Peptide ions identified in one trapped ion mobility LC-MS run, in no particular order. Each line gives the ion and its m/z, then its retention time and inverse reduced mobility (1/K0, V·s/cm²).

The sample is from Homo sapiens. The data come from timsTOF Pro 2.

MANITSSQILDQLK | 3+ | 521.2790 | 75.7 min | 0.849
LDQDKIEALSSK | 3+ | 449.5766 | 43.2 min | 0.795
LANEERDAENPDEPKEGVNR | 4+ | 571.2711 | 30.1 min | 0.889
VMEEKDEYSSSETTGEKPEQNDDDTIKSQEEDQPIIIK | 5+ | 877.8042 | 55.4 min | 1.083
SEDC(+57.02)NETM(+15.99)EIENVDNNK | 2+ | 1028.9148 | 44.0 min | 1.156
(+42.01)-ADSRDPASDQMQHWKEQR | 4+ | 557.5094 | 42.5 min | 0.863
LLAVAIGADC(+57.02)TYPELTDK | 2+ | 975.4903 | 80.2 min | 1.186
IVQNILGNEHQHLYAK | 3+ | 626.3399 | 49.3 min | 0.919
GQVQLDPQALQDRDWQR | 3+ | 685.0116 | 62.2 min | 0.895
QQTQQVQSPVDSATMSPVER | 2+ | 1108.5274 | 56.3 min | 1.219
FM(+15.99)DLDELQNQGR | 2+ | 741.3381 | 56.5 min | 1.018
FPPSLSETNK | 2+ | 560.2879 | 52.1 min | 0.877
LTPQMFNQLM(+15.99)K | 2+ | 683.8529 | 62.9 min | 1.005
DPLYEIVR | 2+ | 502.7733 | 66.0 min | 0.881
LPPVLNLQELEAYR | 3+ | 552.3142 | 89.9 min | 0.832
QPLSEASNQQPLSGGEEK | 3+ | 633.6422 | 43.6 min | 0.904
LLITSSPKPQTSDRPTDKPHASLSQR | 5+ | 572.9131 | 40.1 min | 0.935
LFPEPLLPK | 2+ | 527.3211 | 75.4 min | 0.883
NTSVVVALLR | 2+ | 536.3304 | 70.4 min | 0.918
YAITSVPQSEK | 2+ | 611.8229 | 44.1 min | 0.951
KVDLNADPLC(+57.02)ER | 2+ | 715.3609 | 52.5 min | 1.021
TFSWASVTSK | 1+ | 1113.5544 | 60.6 min | 1.420
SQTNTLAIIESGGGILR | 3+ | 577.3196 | 84.6 min | 0.913
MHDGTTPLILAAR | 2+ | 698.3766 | 55.6 min | 1.032
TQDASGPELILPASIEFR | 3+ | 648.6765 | 89.7 min | 0.973
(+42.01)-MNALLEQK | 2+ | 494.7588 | 72.8 min | 0.861
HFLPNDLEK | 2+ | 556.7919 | 47.5 min | 0.928